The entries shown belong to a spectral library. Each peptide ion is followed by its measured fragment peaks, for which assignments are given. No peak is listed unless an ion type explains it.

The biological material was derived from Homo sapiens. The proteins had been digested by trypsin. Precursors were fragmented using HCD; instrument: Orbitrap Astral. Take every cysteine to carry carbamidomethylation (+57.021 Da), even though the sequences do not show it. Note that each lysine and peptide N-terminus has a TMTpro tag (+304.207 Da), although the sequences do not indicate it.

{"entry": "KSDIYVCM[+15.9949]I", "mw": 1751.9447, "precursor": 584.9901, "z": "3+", "data": {"136.075": [27, "imm(Y)"], "215.139": [5, "y2-CH4SO"], "279.136": [8, "y2"], "305.213": [8, "cleaved tag"], "369.259": [4, "b1(2+)"], "470.290": [66, "b3(2+)"], "526.831": [71, "b4(2+)"], "608.363": [100, "b5(2+)"], "657.897": [41, "b6(2+)"], "737.911": [6, "b7(2+)"], "811.429": [5, "b8(2+)"]}}
Match probability: 0.98

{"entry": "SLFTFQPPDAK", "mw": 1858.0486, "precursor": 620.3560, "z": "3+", "data": {"120.080": [74, "imm(F)"], "213.088": [12, "internal PD"], "367.722": [14, "y4(2+)"], "392.251": [11, "b1"], "416.247": [100, "y5(2+)"], "451.319": [27, "y1"], "471.270": [6, "y6-H2O(2+)"], "477.332": [9, "a2"], "487.318": [9, "b2-H2O"], "505.329": [48, "b2"], "522.357": [38, "y2"], "624.398": [7, "a3"], "637.380": [19, "y3"], "652.403": [25, "b3"], "734.437": [38, "y4"], "753.443": [55, "b4"], "831.488": [44, "y5"], "900.513": [15, "b5"], "1028.565": [17, "b6"]}}
Match probability: 0.99